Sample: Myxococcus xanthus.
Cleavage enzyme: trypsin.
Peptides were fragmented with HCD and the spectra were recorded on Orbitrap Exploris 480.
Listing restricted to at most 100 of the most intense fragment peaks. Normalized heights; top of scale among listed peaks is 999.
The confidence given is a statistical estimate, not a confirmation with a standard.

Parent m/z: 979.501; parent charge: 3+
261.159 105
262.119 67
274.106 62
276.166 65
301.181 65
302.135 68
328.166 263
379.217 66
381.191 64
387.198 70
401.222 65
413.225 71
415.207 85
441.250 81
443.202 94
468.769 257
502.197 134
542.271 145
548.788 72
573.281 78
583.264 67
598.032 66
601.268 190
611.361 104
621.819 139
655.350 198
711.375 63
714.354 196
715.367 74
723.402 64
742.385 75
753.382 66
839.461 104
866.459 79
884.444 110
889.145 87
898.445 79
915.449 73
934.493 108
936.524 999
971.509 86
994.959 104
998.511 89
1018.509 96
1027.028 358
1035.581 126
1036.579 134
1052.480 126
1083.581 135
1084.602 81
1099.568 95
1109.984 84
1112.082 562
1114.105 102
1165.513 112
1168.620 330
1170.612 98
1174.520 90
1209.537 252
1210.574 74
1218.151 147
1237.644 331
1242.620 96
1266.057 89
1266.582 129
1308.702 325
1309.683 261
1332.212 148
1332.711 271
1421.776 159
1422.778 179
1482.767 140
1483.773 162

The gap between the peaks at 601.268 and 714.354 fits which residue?
A difference of 113.086 is observed; it matches leucine or isoleucine (L/I), residue mass 113.084.

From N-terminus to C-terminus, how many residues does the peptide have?
Number of residues: 28.

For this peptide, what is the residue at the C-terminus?
Residue: arginine (R).

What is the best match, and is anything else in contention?
1) DASPMVLGLGQGQNFLASDVPALLEHTR | firm, 99%

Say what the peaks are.
y8: 936.52
y21 2+: 1112.08
y19 2+: 1027.03
y11: 1237.64
y22 2+: 1168.62
y12: 1308.70
y25 2+ M+1: 1332.71
internal PMV: 328.17
y8 2+: 468.77
y5: 655.35
b7: 714.35
b6: 601.27
y13 M+1: 1422.78
y13: 1421.78
y25 2+: 1332.21
y23 2+: 1218.15
y4: 542.27
y20 2+: 1083.58
b5: 502.20
y9 M+1: 1036.58
y9: 1035.58
b9: 884.44
y17 2+: 934.49
internal FL: 261.16
internal PMVLGL: 611.36
y7: 839.46
y19-NH3 2+: 1018.51
y18 2+: 998.51
b9-H2O: 866.46
y3: 413.23
internal SDV: 302.14
b6-H2O: 583.26
internal NF: 262.12
y2: 276.17
internal MVLG: 401.22
b3: 274.11

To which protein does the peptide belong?
Glutamine--fructose-6-phosphate aminotransferase [isomerizing] (glmS, A0AAE6FX39), residues 174 to 201.

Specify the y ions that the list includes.
y2, y3, y4, y5, y7, y8, y9, y11, y12, y13, y17, y18, y19, y20, y21, y22, y23 and y25.